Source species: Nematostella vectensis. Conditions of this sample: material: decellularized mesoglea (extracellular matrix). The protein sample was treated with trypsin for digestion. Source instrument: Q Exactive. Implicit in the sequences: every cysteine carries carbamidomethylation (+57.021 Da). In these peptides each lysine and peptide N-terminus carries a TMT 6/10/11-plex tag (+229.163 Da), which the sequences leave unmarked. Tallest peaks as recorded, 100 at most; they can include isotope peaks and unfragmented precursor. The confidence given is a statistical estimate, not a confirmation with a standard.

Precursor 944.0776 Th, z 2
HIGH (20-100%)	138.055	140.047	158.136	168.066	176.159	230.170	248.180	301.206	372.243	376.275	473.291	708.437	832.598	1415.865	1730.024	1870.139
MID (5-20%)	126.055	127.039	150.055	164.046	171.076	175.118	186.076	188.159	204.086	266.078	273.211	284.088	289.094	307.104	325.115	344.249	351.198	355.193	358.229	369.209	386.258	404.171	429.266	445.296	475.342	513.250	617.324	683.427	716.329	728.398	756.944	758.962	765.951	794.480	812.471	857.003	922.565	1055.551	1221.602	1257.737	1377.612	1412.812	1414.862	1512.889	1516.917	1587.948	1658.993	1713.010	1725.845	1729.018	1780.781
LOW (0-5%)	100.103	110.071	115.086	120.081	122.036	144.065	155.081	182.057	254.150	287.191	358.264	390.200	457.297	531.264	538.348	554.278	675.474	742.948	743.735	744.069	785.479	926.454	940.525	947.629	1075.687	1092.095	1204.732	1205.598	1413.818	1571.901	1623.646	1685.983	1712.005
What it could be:
* AATPLEQDKVK	secure
Modifications: only the fixed ones
Chemical formula: C76[13C]12H150N17[15N]3O24
Theoretical neutral mass: 1886.1445 Da
Error: -2.1 ppm
Matched intensity: 32%
Source protein: VWFA domain-containing protein (NEMVEDRAFT_v1g207953, A7S7E3)
Observed mass: 1886.141 Da
Stretches of unproven order: P4-L5
Peak annotations: 376.275 (y1); 475.342 (y2); 832.598 (y3); 947.629 (y4); 1075.687 (y5); 538.348 (y5^2); 1204.732 (y6); 1414.862 (y8); 301.206 (b1); 372.243 (b2); 473.291 (b3); 683.427 (b5); 812.471 (b6); 940.525 (b7); 1055.551 (b8); 1412.812 (b9); 358.264 (y1-H2O); 273.211 (a1); 344.249 (a2); 445.296 (a3); 230.170 (whole tag); 1413.818 (b9 isotope)